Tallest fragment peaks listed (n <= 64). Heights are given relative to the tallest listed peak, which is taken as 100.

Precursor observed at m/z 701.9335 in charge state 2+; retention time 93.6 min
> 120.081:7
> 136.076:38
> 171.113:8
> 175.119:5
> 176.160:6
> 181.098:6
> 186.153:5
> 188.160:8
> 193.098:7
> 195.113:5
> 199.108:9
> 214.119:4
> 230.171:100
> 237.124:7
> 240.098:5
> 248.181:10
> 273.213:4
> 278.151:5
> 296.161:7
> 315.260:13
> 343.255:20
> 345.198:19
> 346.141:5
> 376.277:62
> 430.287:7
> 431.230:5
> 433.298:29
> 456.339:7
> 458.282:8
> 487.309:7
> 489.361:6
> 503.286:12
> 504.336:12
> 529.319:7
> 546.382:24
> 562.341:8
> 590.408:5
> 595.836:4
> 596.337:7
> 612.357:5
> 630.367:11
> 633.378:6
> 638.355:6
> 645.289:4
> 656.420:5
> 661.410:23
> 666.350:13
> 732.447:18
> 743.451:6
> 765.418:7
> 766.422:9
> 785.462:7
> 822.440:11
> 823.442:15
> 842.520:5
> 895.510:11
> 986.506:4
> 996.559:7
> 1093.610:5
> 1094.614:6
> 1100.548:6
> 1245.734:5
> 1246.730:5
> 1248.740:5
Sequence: [TMT6plex]-LLAEEIEK[TMT6plex]
Probability: 99%
Modified residues: a TMT 6/10/11-plex tag on the N-terminus and a TMT 6/10/11-plex tag on K8 | Share of listed intensity explained: 31% | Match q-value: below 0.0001 | Protein: KH domain-containing, RNA-binding, signal transduction-associated protein 2 (Khdrbs2, Q9WU01) | Protein's organism: Mus musculus | Observed mass: 1401.852 Da
Interpreted peaks: cleaved tag (230.171), a1 (315.260), b1 (343.255), y1 (376.277), b2 (456.339), y2-H2O (487.309), b4 (656.420), b5 (785.462)
Likely also present: [TMT6plex]-LC[Carbamidomethyl]YVGYNIEQEQK[TMT6plex], charge 3, m/z 701.37; its peaks: b2 (503.286), y2 (504.336), y3 (633.378), b3 (666.350), b4 (765.418), b5 (822.440)

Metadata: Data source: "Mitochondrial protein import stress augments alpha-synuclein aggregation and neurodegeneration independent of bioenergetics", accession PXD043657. Sample source (organism): Mus musculus. Recorded for this sample: material: spinal cord, Triton X-100 insoluble fraction; extract: 0.5% Triton X-100 insoluble fraction. Proteins were digested with trypsin. For these measurements the instrument was Orbitrap Fusion Lumos.